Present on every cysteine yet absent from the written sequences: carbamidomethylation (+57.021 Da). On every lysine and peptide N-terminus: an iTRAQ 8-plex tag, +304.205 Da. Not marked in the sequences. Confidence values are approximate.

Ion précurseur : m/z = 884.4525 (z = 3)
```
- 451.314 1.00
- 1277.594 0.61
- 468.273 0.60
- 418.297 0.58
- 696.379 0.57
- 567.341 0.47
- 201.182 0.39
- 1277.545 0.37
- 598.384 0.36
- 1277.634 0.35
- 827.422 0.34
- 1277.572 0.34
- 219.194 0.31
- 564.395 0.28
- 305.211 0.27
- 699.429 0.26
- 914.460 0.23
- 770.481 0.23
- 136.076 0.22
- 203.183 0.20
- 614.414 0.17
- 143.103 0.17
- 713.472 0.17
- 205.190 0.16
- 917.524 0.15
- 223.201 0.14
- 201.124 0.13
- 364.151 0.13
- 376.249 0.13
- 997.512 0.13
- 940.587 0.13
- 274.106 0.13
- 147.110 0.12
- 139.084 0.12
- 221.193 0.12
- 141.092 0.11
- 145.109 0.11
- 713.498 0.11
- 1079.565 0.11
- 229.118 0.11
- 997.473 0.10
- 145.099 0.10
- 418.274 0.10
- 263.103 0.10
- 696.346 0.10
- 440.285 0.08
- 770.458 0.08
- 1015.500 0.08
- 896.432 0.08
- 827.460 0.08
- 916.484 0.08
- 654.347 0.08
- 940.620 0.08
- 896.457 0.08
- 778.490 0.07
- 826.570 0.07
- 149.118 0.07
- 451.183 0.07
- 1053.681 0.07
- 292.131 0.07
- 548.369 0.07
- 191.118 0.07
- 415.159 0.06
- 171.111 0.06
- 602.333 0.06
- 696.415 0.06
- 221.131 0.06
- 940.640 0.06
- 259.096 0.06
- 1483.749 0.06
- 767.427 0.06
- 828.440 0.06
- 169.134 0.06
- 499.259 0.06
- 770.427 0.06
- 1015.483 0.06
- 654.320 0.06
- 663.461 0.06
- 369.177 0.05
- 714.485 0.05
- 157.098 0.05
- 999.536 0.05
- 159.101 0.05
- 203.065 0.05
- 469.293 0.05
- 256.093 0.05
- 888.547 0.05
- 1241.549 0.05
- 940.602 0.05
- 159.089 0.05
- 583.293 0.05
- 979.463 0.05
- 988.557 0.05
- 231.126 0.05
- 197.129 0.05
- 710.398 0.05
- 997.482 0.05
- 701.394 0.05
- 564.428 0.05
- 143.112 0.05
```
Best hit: YVEMSTFDIASDAFATFK
Conf.: confident, 99%
Modifications: only the fixed ones | Calculated mass: 2650.3450 Da | Precursor mass error: -3.5 ppm | Intensity explained: 36% | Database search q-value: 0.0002 | Protein match: Calcium binding protein 39 (CAB39, A0ABI7ZL62) | Position in protein: 199-216 | Order taken from the database: F7-D8, I9-A15
Fragment matches:
451.314	y1
598.384	y2
699.429	y3
468.273	b1
567.341	b2
696.379	b3
827.422	b4
914.460	b5
1015.500	b6
1277.594	b8
997.482	b6-H2O
364.151	internal-TFD
136.076	immonium Y
305.211	cleaved tag

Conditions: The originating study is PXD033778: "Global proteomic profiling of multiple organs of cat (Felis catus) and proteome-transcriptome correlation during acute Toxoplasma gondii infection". The sample under study is from Felis catus. Recorded for this sample: time: 7 days post-infection. Cleavage enzyme: trypsin. MS used: TripleTOF 5600.